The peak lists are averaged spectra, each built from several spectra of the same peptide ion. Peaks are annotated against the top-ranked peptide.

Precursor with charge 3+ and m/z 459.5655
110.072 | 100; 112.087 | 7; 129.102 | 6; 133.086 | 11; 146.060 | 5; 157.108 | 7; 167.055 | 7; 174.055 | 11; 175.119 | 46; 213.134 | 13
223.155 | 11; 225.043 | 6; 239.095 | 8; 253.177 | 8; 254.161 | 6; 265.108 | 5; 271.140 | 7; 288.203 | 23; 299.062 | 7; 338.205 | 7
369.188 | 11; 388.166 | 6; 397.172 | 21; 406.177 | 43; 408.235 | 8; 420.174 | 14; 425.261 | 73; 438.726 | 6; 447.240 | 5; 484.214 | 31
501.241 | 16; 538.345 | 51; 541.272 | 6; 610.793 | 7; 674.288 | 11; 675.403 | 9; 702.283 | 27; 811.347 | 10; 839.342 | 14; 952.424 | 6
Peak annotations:
110.072	imm. H
112.087	imm. R-NH3
157.108	y1-H2O
175.119	y1
213.134	y3++
254.161	b2
288.203	y2
338.205	y5++
369.188	b3
408.235	y3-NH3
420.174	b6++
425.261	y3
438.726	y6-NH3++
447.240	y6++
484.214	b4
538.345	y4
610.793	y9++
674.288	a5
675.403	y5
702.283	b5
811.347	a6
839.342	b6
952.424	b7
First choice: RPDDW(diox)HLHLR, high, 99%
Modifications: dioxidation on W5 | Monoisotopic mass: 1375.6745 Da | Intensity explained: 73% | Cleavages seen: 9 of 9 | Taxon: Escherichia coli | Order taken from the database: none

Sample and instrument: Sample source (organism): Escherichia coli. Note that fragmentation was by HCD.